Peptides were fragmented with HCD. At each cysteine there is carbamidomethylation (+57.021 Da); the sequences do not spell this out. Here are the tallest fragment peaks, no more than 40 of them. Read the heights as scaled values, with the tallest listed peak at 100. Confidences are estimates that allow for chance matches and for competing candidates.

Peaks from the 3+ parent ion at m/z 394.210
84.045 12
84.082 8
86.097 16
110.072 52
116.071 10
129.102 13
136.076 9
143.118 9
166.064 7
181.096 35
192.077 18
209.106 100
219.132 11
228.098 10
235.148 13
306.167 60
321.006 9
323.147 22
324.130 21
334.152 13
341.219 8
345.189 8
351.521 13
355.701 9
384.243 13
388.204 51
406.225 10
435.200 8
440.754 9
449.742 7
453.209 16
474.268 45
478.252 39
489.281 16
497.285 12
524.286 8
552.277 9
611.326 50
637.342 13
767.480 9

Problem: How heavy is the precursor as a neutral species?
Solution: Evaluating 3 × (m/z − 1.00728) gives 1179.608 Da.

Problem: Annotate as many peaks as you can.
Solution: y4 = 474.27, y5 = 611.33, y5^2 = 306.17, y6^2 = 355.70, y7^2 = 406.23, y8^2 = 449.74, y9^2 = 478.25, y10^3 = 351.52, b5-H2O = 453.21, b6-H2O = 552.28, precursor-H2O^3 = 388.20, Imm-E-H2O = 84.05, Imm-L/I = 86.10, Imm-H = 110.07

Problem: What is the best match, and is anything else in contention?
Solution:
1. QPGSTVHGRLE (prob. 99%)